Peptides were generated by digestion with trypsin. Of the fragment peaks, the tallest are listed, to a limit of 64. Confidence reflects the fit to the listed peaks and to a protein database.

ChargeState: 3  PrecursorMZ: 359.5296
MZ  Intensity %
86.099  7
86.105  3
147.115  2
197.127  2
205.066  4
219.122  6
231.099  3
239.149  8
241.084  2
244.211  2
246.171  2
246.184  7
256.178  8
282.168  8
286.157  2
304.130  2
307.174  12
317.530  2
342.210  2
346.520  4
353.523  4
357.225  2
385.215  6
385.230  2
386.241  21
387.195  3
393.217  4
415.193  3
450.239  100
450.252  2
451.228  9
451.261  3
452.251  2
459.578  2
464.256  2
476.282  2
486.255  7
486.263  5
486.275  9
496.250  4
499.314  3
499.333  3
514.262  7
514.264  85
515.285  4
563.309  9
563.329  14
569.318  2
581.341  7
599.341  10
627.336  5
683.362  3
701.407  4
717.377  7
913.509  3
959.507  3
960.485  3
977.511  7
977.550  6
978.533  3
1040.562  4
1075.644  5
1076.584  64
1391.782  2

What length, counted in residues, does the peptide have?
It contains 9 residues.

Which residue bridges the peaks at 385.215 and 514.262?
Gap 129.047: glutamate (E), residue mass 129.043.

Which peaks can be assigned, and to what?
y4 450.239
prec 1076.584
y4-CH4SO 386.241
y5 563.329
b2-NH3 239.149
y5²⁺ 282.168
b2 256.178
L/I immonium 86.099
y2 246.184
b4 514.262
y8 977.511
b3 385.215
b5 627.336
b4-H2O 496.250
prec-H2O³⁺ 353.523
y3 393.217
internal REE 415.193
y8-H2O 959.507
y8-CH4SO 913.509
y8-NH3 960.485
y1 147.115
a3 357.225

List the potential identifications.
VREELGM(+15.99)VK
Confidence: very strong, 99%

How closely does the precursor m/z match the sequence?
Computed m/z 359.5305, giving -2.4 ppm error.

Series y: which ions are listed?
y1, y2, y3, y4, y5 and y8.

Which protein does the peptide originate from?
LPP20 lipoprotein (lpp20, P0A0V0, Helicobacter pylori), residues 166 to 174.

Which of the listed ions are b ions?
b2, b3, b4 and b5.